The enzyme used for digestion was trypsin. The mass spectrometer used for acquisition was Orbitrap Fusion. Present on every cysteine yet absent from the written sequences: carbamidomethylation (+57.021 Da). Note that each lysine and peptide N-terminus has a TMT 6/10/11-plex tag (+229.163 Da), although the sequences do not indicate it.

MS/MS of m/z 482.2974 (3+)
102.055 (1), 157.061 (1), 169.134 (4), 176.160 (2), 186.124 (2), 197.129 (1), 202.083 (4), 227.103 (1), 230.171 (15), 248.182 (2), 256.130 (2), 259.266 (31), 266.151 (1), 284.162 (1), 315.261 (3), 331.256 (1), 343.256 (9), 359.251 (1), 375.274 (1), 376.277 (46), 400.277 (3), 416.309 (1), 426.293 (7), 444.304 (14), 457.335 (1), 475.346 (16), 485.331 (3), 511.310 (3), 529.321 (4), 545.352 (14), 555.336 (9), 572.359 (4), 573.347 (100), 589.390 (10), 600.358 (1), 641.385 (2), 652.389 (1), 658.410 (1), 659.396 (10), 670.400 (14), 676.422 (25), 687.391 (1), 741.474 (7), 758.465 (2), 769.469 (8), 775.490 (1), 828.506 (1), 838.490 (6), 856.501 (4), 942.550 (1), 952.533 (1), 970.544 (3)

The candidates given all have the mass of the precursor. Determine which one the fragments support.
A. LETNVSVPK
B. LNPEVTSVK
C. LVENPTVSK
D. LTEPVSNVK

Best fit: D
Matched b and y ions: 4 for A, 4 for B, 2 for C and 12 for D.

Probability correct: 0.99
Fragment assignments: {"b3": 573.35, "y1": 376.28, "y4": 676.42, "y2": 475.35, "whole tag": 230.17, "b2": 444.30, "a3": 545.35, "b4": 670.40, "y3": 589.39, "y4-NH3": 659.40, "b1": 343.26, "b3-H2O": 555.34, "b5": 769.47, "b2-H2O": 426.29, "a5": 741.47, "b6-H2O": 838.49, "internal SN": 202.08, "y3-NH3": 572.36, "internal PV-CO": 169.13, "b6": 856.50, "a1": 315.26, "b7": 970.54, "y5-NH3": 758.47, "y5": 775.49, "imm. E": 102.06, "y4-H2O": 658.41, "a2": 416.31, "b4-H2O": 652.39, "internal PVS-H2O": 266.15, "y1-NH3": 359.25, "y2-H2O": 457.34, "internal EP": 227.10, "a6": 828.51, "internal PV": 197.13, "a7": 942.55, "b7-H2O": 952.53, "internal PVS": 284.16}